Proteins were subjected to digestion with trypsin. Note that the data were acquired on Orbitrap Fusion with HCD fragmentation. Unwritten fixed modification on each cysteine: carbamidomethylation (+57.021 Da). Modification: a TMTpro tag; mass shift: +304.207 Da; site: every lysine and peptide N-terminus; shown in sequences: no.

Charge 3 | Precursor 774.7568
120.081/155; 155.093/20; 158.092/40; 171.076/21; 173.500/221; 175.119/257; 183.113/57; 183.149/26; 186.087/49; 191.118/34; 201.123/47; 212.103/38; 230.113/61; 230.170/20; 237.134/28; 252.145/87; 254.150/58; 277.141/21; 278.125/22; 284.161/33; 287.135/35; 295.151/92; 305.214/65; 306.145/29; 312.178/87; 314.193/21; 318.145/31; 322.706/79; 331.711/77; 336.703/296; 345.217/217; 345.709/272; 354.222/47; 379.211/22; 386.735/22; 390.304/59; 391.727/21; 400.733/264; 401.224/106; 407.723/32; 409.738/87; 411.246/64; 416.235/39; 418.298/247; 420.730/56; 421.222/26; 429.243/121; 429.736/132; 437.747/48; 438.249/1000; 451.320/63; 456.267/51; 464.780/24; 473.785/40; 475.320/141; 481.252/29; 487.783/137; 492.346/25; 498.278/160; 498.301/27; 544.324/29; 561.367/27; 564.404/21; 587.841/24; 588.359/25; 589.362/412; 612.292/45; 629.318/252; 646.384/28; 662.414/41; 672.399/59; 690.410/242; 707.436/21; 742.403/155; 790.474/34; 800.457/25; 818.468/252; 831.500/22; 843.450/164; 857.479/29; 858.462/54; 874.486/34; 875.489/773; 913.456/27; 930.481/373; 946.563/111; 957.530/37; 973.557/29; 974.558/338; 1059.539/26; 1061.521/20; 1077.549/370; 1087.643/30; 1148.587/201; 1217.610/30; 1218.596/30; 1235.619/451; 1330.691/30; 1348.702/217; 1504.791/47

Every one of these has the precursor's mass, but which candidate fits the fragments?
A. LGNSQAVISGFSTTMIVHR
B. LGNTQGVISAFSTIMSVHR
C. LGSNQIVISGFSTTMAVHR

Choice B (LGNTQGVISAFSTIMSVHR). b and y ions matched in the spectrum: 14 for A, 21 for B and 5 for C.

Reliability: 99%
Fragment matches:
- 175.12: y(1)
- 312.18: y(2)
- 411.25: y(3)
- 498.28: y(4)
- 629.32: y(5)
- 742.40: y(6)
- 843.45: y(7)
- 930.48: y(8)
- 1077.55: y(9)
- 1148.59: y(10)
- 1235.62: y(11)
- 1348.70: y(12)
- 1504.79: y(14)
- 418.30: b(1)
- 475.32: b(2)
- 589.36: b(3)
- 690.41: b(4)
- 818.47: b(5)
- 875.49: b(6)
- 974.56: b(7)
- 1087.64: b(8)
- 158.09: y(1)-NH3
- 295.15: y(2)-NH3
- 481.25: y(4)-NH3
- 612.29: y(5)-NH3
- 913.46: y(8)-NH3
- 1059.54: y(9)-H2O
- 1217.61: y(11)-H2O
- 1218.60: y(11)-NH3
- 1330.69: y(12)-H2O
- 672.40: b(4)-H2O
- 800.46: b(5)-H2O
- 857.48: b(6)-H2O
- 858.46: b(6)-NH3
- 957.53: b(7)-NH3
- 390.30: a(1)
- 561.37: a(3)
- 662.41: a(4)
- 790.47: a(5)
- 946.56: a(7)
- 183.11: internal-IS-H2O
- 186.09: internal-QG
- 201.12: internal-IS
- 212.10: internal-TQ-H2O
- 230.11: internal-TQ
- 237.13: internal-VH
- 287.14: internal-TQG
- 306.15: internal-SAF
- 120.08: immonium F
- 305.21: cleaved tag